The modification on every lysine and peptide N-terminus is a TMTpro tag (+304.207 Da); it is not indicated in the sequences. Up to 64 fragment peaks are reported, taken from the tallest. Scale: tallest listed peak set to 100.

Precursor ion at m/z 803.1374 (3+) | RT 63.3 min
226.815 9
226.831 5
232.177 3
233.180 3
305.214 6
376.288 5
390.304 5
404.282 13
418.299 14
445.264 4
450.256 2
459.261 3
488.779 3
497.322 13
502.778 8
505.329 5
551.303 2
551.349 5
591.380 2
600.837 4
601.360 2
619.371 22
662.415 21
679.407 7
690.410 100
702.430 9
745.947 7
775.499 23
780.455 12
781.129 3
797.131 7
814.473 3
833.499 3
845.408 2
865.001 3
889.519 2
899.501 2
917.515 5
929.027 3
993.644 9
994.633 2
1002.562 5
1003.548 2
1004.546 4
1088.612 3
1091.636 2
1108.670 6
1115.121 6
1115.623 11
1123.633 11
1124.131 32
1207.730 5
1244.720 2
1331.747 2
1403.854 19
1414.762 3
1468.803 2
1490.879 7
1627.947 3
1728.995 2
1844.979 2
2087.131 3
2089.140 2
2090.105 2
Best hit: VFQTHSPVVDSISVKR [99%]
Modified residues: only the fixed ones | Molecular formula: C96[13C]14H181N25[15N]4O30 | Explained intensity: 37% | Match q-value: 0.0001 | Precursor neutral mass: 2406.390 Da | Order not fixed by the main ion series: S11-R16
What each peak is: 1403.854 -> y10; 497.322 -> y6++; 404.282 -> b1; 780.455 -> b4; 993.644 -> y6; 702.430 -> y10++; 502.778 -> b6++; 745.947 -> y11++; 679.407 -> b3; 797.131 -> prec-H2O+++; 1490.879 -> y11; 305.214 -> intact tag; 1108.670 -> y7; 376.288 -> a1; 1002.562 -> y15++; 551.349 -> b2; 917.515 -> b5; 1207.730 -> y8; 1004.546 -> b6; 600.837 -> b8++; 1414.762 -> b10; 865.001 -> y13++; 1627.947 -> y12; 814.473 -> y12++; 459.261 -> b5++; 929.027 -> y14++; 889.519 -> a5; 899.501 -> b5-H2O; 1728.995 -> y13; 551.303 -> b7++; 1091.636 -> y7-NH3; 450.256 -> b5-H2O++

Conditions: Digestion was done with trypsin. Acquired on Orbitrap Fusion Lumos.